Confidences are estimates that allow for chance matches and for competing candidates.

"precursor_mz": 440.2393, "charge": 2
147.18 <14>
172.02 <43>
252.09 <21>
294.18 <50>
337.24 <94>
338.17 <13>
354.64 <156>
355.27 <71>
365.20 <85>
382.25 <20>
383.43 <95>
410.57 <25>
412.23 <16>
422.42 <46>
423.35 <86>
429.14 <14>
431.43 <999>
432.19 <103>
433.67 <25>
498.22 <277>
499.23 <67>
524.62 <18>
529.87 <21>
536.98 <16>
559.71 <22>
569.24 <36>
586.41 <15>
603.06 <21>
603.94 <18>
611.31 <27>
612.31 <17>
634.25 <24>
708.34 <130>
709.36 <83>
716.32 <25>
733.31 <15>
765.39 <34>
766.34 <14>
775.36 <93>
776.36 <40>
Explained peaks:
294.18 → y2
498.22 → y4
611.31 → y5
708.34 → y6
354.64 → y6²⁺
765.39 → y7
383.43 → y7²⁺
172.02 → b2
382.25 → b4
733.31 → b7
423.35 → y3-H2O
252.09 → b3-NH3
365.20 → b4-NH3
569.24 → b6-NH3
716.32 → b7-NH3
431.43 → p-H2O²⁺
499.23 → y4 13C
766.34 → y7 13C
Best match: NGPIGFFK
Estimated confidence: 99%
Other contenders: none close
Theoretical neutral mass: 878.4650 Da
Cleavages seen: 6 of 7
Order taken from the database: G5-F6

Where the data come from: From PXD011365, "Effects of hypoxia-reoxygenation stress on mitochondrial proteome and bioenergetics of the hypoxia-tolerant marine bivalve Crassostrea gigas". The analysed material came from Magallana gigas. Experimental condition: material: gill mitochondria; extract: phosphoprotein-enriched mitochondrial proteins. The protease used was trypsin. Fragment masses are of low resolution, good to about 0.5 m/z.